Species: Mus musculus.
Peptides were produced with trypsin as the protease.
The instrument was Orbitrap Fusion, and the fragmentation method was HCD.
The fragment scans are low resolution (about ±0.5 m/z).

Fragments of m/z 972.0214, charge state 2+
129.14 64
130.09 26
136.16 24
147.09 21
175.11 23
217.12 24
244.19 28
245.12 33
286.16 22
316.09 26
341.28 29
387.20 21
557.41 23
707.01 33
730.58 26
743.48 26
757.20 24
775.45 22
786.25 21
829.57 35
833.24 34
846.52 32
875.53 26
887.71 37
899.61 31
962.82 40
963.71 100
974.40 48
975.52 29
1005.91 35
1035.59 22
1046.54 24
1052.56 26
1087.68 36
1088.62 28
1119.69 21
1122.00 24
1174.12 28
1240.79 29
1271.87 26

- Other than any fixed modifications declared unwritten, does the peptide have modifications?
  Modifications to report: none.

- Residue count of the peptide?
  Its length is 18 residues.

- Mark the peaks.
  147.09 [y1 +K], 775.45 [y6], 846.52 [y7 +A], 974.40 [y8 +K], 1087.68 [y9 +L], 1271.87 [y11 +AL], 829.57 [y15^2], 286.16 [b3 +AVD], 557.41 [b6 +EAA], 743.48 [b8 +DA], 129.14 [y1-H2O], 387.20 [a4], 962.82 [precursor-H2O^2], 975.52 [y8+i], 1088.62 [y9+i]

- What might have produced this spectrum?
  AVDEAADALLKAKEELEK
Estimated confidence: near certain

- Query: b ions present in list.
  b3, b6 and b8.